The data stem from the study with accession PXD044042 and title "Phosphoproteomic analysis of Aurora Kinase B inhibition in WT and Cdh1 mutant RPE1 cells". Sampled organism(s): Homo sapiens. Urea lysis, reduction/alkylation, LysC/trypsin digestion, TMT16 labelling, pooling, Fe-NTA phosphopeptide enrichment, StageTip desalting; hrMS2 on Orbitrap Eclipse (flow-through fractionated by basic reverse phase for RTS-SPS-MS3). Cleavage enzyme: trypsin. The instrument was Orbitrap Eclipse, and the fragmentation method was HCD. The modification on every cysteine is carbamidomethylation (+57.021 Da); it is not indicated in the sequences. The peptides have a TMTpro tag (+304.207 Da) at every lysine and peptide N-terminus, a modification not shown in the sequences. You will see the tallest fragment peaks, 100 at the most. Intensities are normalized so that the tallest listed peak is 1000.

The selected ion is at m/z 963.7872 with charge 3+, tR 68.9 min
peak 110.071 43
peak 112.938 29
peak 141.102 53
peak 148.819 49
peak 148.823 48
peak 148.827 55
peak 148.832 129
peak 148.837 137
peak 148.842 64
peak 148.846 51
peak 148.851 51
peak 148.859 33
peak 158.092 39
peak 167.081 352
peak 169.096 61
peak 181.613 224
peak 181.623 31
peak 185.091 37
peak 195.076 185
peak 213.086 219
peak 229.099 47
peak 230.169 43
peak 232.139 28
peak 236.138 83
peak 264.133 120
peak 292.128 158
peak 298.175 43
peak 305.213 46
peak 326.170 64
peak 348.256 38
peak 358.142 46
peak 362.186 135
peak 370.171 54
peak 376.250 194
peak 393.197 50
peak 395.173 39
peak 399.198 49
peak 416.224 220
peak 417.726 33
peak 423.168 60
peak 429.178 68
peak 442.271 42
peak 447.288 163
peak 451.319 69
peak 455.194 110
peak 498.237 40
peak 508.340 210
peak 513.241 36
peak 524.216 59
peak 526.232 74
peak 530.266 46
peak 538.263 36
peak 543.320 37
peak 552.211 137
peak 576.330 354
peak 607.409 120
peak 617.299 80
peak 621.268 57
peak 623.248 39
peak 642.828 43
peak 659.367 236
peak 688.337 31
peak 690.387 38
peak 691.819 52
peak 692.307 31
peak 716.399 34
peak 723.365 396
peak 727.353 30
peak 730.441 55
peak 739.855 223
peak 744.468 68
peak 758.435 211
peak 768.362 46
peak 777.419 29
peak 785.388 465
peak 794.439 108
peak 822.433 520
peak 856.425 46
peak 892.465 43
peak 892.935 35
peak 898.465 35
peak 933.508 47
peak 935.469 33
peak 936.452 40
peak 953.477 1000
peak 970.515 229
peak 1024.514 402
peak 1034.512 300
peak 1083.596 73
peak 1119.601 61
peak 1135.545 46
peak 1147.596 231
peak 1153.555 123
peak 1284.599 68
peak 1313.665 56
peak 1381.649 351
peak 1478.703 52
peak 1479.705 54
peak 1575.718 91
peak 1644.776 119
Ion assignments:
953.48	y10
822.43	b5
785.39	y8
1024.51	y11
723.37	b4
576.33	b3
167.08	internal-PS-H2O
1381.65	y14
1034.51	b7
659.37	b4-CH4SO
1147.60	b8
970.52	b7-CH4SO
739.86	y15(2+)
416.22	y4
213.09	internal-PD
758.44	b5-CH4SO
376.25	b1
447.29	b2
1153.56	y12
1644.78	y17-H3PO4
455.19	internal-PPME
794.44	a5
617.30	y6
526.23	internal-PPMEA
1083.60	b8-CH4SO
429.18	internal-PMEA
1284.60	y13
326.17	internal-PDL
1119.60	a8
169.10	internal-AP
1313.67	b10-H3PO4
370.17	internal-PASN
1479.71	y15 M+1
141.10	internal-AP-CO
1478.70	y15
393.20	y8(2+)
399.20	y4-NH3
229.10	internal-PM
358.14	internal-PME
530.27	y5
1135.55	y12-H2O
305.21	intact tag
768.36	y8-NH3
856.43	y9
936.45	y10-NH3
158.09	y1-NH3
348.26	a1
185.09	internal-PS
538.26	internal-PAPASN
513.24	y5-NH3
935.47	y10-H2O
688.34	y7
232.14	y2
Proposed sequence: AAEM[+15.9949]VPDLPS[+79.9663]PPMEAPAPASNPSGR
How sure: 99%
Could also be: none
Formula: C114[13C]7H195N30[15N]2O43PS2
Calculated mass: 2888.3410 Da
Share of listed intensity explained: 71%
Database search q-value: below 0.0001
Taxon: Homo sapiens
Residues whose order the peaks leave open: P6-D7, P9-S10, P22-S23, G24-R25